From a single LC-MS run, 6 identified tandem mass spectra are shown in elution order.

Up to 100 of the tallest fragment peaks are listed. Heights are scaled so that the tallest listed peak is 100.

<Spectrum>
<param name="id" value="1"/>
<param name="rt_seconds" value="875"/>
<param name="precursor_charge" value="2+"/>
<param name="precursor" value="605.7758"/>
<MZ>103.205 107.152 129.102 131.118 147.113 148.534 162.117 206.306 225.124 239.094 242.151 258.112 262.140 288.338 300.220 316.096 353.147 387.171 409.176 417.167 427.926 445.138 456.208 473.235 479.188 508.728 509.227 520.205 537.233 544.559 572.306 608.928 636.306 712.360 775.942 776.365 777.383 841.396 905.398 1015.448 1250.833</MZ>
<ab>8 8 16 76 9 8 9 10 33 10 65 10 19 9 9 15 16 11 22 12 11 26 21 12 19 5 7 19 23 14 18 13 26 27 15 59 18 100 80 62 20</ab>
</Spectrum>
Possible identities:
* IQEGM(+15.99)VQM(+15.99)DK [secure]
Share of listed intensity explained: 33%
Bond coverage: 6 of 9
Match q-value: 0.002
Protein match: Uncharacterized protein (ACA1_321030, L8GR48)
Protein positions: 437-446
Neutral mass: 1209.537 Da
What each peak is:
- 242.15: b2+
- 776.37: y7-CH4SO+
- 225.12: b2-NH3+
- 636.31: y5+
- 537.23: y4+
- 409.18: y3+
- 262.14: y2+
- 520.21: y4-NH3+
- 572.31: y5-CH4SO+
- 129.10: y1-H2O+
- 473.24: y4-CH4SO+
- 147.11: y1+

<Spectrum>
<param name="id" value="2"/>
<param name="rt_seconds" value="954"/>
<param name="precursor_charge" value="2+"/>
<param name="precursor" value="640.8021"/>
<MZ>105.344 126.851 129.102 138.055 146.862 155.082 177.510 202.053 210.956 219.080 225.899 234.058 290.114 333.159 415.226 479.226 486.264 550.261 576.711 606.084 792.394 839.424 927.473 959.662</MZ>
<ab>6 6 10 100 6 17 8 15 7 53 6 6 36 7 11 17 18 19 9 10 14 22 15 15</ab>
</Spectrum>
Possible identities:
* AM(+15.99)AAQELAGQM(+15.99)K [probable]
Share of listed intensity explained: 45%
Bond coverage: 5 of 11
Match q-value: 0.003
Protein match: Uncharacterized protein (ACA1_142840, L8HBI7)
Protein positions: 325-336
Neutral mass: 1279.590 Da
What each peak is:
- 219.08: b2+
- 290.11: b3+
- 550.26: y5+
- 486.26: y5-CH4SO+
- 479.23: y4+
- 155.08: b2-CH4SO+
- 792.39: y7+
- 415.23: y4-CH4SO+
- 129.10: y1-H2O+

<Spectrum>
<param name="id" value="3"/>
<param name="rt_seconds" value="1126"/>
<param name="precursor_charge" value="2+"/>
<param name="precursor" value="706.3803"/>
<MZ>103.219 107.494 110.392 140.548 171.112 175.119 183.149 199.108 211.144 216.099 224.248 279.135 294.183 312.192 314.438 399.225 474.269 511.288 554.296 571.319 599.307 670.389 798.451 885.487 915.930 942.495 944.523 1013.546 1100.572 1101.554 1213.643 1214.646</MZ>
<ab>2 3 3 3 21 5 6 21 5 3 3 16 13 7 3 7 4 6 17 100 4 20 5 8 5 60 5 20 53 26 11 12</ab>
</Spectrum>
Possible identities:
* TPLSAGSQVPPTTR [secure]
Share of listed intensity explained: 84%
Bond coverage: 10 of 13
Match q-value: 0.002
Protein match: Carbohydrate binding domain cbm49 protein (ACA1_245650, L8GK98)
Protein positions: 265-278
Neutral mass: 1410.746 Da
What each peak is:
- 571.32: y5+
- 942.50: y9+
- 1100.57: y11+
- 199.11: b2+
- 171.11: a2+
- 1013.55: y10+
- 670.39: y6+
- 554.30: y5-NH3+
- 294.18: b3-H2O+
- 1214.65: y12+ M+1
- 1213.64: y12+
- 885.49: y8+
- 312.19: b3+
- 399.23: b4+
- 183.15: int PL-CO
- 798.45: y7+
- 175.12: y1+
- 211.14: int PL
- 474.27: y4+
- 216.10: int SQ

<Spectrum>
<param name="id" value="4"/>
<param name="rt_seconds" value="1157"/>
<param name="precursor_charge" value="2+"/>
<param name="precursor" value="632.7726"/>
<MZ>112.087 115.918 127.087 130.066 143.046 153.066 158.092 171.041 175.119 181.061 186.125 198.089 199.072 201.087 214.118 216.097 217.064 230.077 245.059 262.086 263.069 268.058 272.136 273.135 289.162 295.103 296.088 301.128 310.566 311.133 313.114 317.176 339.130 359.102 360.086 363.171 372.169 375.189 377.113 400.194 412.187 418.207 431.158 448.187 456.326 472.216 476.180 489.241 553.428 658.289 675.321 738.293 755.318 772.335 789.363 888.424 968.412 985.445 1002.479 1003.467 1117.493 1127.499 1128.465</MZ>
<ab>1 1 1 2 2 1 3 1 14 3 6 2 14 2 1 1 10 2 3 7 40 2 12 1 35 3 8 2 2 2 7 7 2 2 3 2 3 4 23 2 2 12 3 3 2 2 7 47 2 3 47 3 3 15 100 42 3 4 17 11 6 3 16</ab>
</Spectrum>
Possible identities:
* M(+15.99)DNVNWAENR [secure]
Share of listed intensity explained: 82%
Bond coverage: 9 of 9
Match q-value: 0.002
Neutral mass: 1263.531 Da
What each peak is:
- 789.36: y6+
- 489.24: y4+
- 675.32: y5+
- 888.42: y7+
- 263.07: b2+
- 289.16: y2+
- 377.11: b3+
- 1002.48: y8+
- 772.34: y6-NH3+
- 175.12: y1+
- 199.07: b2-CH4SO+
- 418.21: y3+
- 272.14: y2-NH3+
- 476.18: b4+
- 313.11: b3-CH4SO+
- 1117.49: y9+
- 186.13: int NV-CO
- 985.45: y8-NH3+
- 448.19: a4+
- 658.29: y5-NH3+
- 360.09: b3-NH3+
- 372.17: int NWA
- 245.06: b2-H2O+
- 158.09: y1-NH3+
- 359.10: b3-H2O+
- 301.13: int NW
- 472.22: y4-NH3+
- 400.19: y3-H2O+
- 201.09: int AE
- 230.08: int DN
- 214.12: int NV
- 112.09: imm. R-NH3
- 273.14: int NW-CO

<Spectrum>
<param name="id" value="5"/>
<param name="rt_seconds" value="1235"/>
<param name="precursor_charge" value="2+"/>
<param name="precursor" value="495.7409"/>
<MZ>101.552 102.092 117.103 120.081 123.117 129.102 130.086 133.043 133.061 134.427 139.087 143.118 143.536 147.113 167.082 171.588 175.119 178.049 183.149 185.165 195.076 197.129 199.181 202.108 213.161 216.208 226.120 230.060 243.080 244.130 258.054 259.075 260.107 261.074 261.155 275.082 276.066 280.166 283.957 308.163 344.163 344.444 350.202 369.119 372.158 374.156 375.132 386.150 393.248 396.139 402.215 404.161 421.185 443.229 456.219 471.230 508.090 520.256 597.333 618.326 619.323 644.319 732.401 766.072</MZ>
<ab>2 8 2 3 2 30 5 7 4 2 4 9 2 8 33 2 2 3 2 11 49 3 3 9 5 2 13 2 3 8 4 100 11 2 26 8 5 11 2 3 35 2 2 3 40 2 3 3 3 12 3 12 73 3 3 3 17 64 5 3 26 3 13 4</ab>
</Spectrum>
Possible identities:
* (-17.03)-QM(+15.99)IVVC(+57.02)NK [secure]
Share of listed intensity explained: 72%
Bond coverage: 6 of 7
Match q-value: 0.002
Neutral mass: 989.467 Da
What each peak is:
- 259.08: b2+
- 421.19: y3+
- 520.26: y4+
- 195.08: b2-CH4SO+
- 372.16: b3+
- 344.16: a3+
- 129.10: y1-H2O+
- 619.32: y5+
- 261.16: y2+
- 732.40: y6+
- 404.16: y3-NH3+
- 260.11: int VC(+57.02)
- 185.17: int IV-CO
- 244.13: y2-NH3+
- 275.08: int C(+57.02)N
- 147.11: y1+
- 133.04: imm. C(cam)
- 130.09: y1-NH3+
- 213.16: int IV
- 308.16: b3-CH4SO+
- 471.23: b4+
- 443.23: a4+

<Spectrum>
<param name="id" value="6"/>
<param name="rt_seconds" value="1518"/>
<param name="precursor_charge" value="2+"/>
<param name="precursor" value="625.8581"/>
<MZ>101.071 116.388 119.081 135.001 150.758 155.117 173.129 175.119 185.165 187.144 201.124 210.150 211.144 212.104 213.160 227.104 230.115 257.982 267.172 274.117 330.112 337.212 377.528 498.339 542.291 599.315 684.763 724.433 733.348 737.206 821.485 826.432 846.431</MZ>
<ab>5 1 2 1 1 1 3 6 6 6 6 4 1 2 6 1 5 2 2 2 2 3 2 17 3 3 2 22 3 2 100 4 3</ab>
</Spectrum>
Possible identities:
* LSTQPPEPLLR [probable]
Share of listed intensity explained: 73%
Bond coverage: 5 of 10
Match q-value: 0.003
Protein match: Uncharacterized protein (ACA1_350360, L8HMK1)
Protein positions: 92-102
Neutral mass: 1249.702 Da
What each peak is:
- 821.49: y7+
- 724.43: y6+
- 498.34: y4+
- 201.12: b2+
- 175.12: y1+
- 101.07: imm. Q
- 230.12: int TQ
- 173.13: a2+
- 212.10: int TQ-H2O
- 227.10: int PE
- 211.14: int PL

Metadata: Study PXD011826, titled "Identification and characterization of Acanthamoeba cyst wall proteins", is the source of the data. The sample was taken from Acanthamoeba castellanii str. Neff. Sample details: strain: Neff; material: purified mature cyst walls. The digesting enzyme was trypsin.